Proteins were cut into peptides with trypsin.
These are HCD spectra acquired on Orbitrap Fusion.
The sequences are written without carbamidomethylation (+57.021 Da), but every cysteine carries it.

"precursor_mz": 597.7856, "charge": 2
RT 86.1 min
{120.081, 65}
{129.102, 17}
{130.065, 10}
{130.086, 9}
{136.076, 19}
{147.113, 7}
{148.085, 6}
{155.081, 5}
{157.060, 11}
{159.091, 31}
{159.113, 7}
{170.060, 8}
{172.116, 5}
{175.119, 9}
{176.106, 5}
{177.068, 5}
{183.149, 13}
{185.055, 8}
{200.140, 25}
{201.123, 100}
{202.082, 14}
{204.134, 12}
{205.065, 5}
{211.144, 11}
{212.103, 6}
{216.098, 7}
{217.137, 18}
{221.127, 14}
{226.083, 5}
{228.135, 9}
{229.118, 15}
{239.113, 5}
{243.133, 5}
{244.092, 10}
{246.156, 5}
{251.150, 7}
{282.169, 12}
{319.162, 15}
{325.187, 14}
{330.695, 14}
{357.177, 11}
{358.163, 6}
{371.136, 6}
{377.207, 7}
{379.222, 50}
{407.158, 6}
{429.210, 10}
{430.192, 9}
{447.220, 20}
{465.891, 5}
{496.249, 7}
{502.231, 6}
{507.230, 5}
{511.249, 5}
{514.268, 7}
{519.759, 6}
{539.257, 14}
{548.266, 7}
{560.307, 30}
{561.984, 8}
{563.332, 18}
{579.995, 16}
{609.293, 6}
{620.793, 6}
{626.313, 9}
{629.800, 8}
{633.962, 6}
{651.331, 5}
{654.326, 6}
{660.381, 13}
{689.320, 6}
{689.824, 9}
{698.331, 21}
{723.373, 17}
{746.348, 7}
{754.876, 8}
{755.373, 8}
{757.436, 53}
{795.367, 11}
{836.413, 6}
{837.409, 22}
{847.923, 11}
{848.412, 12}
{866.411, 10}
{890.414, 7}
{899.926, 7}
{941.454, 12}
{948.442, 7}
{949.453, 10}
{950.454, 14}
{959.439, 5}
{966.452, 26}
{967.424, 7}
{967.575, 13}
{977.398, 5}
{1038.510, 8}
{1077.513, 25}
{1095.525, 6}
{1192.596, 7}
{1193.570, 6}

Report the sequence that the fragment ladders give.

Charge 2+ and m/z 597.7856 put the neutral mass of the precursor at 1193.557 Da.

y ladder as read from the C-terminus, with water plus a proton (19.018) as the base:
y1 147.113: +128.095 = K
y2 204.134: +57.021 = G
y3 319.162: +115.028 = D
y4 447.220: +128.058 = Q
y5 560.307: +113.087 = L/I
y6 723.373: +163.066 = Y
y7 837.409: +114.036 = N
y8 966.452: +129.043 = E
The gap from the last y ion to the whole peptide (MH+) is 228.11, which corresponds to a gap consistent with D + L/I, or E + V, or M + P

b ladder, read from the N-terminal end, beginning with a proton (1.007):
b2 229.118: +228.111 = a gap consistent with D + L/I, or E + V, or M + P
b3 358.163: +129.045 = E

What the steps support is [228.111 Da]ENYLQDGK; they leave the rest open. Each L may be isoleucine.

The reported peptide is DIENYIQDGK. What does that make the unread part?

DI accounts for the 228.111 gap (calc. 228.111).
Calculated mass 1193.556 Da; observed 1193.557 Da.

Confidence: near certain, 99%
Explained peaks: 147.11 y_1, 204.13 y_2, 319.16 y_3, 447.22 y_4, 560.31 y_5, 723.37 y_6, 837.41 y_7, 966.45 y_8, 229.12 b_2, 358.16 b_3, 129.10 y_1-H2O, 130.09 y_1-NH3, 429.21 y_4-H2O, 430.19 y_4-NH3, 948.44 y_8-H2O, 201.12 a_2, 357.18 internal IEN, 407.16 internal ENY, 136.08 Y immonium
Probably co-isolated: NLPLPPPPPPR (2+, m/z 597.85): 175.12 y_1, 228.14 b_2, 325.19 b_3, 563.33 y_5, 660.38 y_6, 757.44 y_7, 967.58 y_9